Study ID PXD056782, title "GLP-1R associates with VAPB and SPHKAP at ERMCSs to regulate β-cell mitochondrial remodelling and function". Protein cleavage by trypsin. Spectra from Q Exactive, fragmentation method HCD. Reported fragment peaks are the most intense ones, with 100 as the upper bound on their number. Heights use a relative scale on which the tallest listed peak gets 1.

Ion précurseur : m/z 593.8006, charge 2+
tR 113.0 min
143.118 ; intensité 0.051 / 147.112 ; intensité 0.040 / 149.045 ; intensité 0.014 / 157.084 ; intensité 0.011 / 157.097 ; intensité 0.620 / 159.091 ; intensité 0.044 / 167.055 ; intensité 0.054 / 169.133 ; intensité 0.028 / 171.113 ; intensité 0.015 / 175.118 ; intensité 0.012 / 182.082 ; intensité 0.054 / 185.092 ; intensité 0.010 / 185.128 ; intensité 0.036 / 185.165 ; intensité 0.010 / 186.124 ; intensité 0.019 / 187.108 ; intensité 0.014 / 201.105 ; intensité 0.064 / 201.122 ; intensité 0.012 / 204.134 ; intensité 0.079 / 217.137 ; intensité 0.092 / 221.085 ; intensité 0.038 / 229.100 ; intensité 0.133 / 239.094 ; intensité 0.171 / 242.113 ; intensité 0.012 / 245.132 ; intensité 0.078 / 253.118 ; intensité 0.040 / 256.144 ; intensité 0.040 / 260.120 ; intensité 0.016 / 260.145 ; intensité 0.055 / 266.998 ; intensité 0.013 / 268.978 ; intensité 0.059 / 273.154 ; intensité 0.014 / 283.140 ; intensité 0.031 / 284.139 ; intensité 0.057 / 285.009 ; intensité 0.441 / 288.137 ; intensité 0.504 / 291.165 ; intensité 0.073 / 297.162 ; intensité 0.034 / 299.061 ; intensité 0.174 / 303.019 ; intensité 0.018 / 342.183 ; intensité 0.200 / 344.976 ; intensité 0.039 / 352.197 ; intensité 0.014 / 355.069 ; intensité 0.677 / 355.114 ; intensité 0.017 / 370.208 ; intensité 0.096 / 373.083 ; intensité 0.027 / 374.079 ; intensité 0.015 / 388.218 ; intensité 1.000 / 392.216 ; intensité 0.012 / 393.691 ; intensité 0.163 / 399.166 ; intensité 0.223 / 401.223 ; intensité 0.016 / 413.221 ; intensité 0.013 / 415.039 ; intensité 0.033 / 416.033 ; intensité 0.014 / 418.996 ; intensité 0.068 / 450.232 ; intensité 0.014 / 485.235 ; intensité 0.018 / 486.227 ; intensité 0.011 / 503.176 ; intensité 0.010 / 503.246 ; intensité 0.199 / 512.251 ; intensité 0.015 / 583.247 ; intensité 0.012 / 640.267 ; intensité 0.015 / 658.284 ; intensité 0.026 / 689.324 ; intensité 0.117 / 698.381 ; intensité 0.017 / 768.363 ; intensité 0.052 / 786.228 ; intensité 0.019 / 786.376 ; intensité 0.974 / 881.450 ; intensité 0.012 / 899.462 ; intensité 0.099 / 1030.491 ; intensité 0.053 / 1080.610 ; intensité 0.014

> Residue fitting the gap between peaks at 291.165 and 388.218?
Spacing 97.053 -> proline (P), residue mass 97.053.

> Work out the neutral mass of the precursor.
1185.587 Da, i.e. (m/z − 1.00728) × 2.

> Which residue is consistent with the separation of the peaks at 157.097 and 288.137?
The difference is 131.040, which corresponds to methionine (M), residue mass 131.040.

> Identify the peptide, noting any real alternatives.
1) (+43.01)-IMLPWDPSGK 90%

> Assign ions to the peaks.
  388.218 y_4
  786.376 y_7
  157.097 b_1
  288.137 b_2
  399.166 internal-PWD
  342.183 internal-MLP
  503.246 y_5
  393.691 y_7++
  689.324 y_6
  899.462 y_8
  370.208 y_4-H2O
  217.137 internal-ML-CO
  204.134 y_2
  245.132 internal-ML
  291.165 y_3
  284.139 internal-PW
  260.145 a_2
  1030.491 y_9
  768.363 y_7-H2O
  159.091 imm W
  147.112 y_1
  256.144 internal-PW-CO
  186.124 y_2-H2O
  485.235 y_5-H2O
  401.223 b_3
  640.267 internal-PWDPSG
  512.251 internal-LPWD
  187.108 y_2-NH3
  273.154 y_3-H2O
  450.232 y_8++
  242.113 internal-PSG
  881.450 y_8-H2O
  583.247 internal-PWDPS
  185.092 internal-PS

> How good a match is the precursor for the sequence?
The mass error is +1.2 ppm, as the calculated m/z is 593.7999.

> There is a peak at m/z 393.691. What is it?
The peak at m/z 393.691 is y_7++: the last 7 residues (PWDPSGK), charge 2+.

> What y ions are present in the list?
y1, y2, y3, y4, y5, y6, y7, y8 and y9.

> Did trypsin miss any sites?
Missed sites: 0.